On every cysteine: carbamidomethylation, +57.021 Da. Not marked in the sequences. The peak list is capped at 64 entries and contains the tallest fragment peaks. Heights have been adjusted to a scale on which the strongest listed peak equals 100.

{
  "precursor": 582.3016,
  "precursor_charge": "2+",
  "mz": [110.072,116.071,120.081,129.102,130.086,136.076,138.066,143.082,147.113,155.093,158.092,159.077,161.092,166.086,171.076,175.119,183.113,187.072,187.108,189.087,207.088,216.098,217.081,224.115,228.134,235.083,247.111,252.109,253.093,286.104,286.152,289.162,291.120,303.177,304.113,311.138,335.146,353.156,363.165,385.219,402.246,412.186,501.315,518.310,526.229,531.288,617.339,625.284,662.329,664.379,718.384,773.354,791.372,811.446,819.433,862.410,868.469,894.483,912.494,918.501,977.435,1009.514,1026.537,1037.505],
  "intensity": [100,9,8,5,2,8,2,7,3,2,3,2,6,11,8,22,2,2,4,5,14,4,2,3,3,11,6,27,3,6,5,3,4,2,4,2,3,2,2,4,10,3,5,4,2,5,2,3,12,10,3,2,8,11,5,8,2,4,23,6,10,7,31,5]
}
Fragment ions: {"175.12": "y1", "303.18": "y2", "402.25": "y3", "501.32": "y4", "664.38": "y5", "811.45": "y6", "912.49": "y7", "1026.54": "y8", "252.11": "b2", "353.16": "b3", "158.09": "y1-NH3", "286.15": "y2-NH3", "385.22": "y3-NH3", "894.48": "y7-H2O", "1009.51": "y8-NH3", "235.08": "b2-NH3", "335.15": "b3-H2O", "224.12": "a2", "216.10": "internal NT", "228.13": "internal VQ", "311.14": "internal FY", "363.17": "internal NTF", "412.19": "internal TFY", "526.23": "internal NTFY", "110.07": "imm H", "120.08": "imm F", "136.08": "imm Y"}
ID: HNTFYVVQR
Match confidence: almost certain
Modifications: none
Molecular formula: C53H78N16O14
Share of listed intensity explained: 63%
Cleavages seen: 8 of 8
Order not fixed by the main ion series: none

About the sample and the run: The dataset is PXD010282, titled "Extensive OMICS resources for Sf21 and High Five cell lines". Species listed for the study: Spodoptera frugiperda and Trichoplusia ni. The sample: strain: Sf21; material: cells; extract: tryptic peptides, high pH reversed-phase prefractionated; method: MaxQuant Andromeda peak list, HCD FTMS. The enzyme used for digestion was trypsin. These are deconvoluted peaks, so an ion of higher charge, the precursor included, can appear at its 1+ m/z.